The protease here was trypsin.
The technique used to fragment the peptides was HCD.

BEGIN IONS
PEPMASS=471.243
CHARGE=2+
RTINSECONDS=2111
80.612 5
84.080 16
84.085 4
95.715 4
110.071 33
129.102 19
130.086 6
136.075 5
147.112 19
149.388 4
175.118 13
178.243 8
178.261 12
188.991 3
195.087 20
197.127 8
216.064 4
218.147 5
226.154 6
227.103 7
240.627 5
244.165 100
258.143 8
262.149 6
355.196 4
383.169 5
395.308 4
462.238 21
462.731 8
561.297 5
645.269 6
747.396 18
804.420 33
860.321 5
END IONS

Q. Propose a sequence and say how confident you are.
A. HGSVVEASR
Estimated confidence: very high, 99%
Other candidates: none found

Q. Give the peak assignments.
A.
175.118	y1+
262.149	y2+
561.297	y5+
747.396	y7+
804.420	y8+
195.087	b2+
240.627	b5++
462.731	precursor-NH3++
110.071	Imm-H

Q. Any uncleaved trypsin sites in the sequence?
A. None.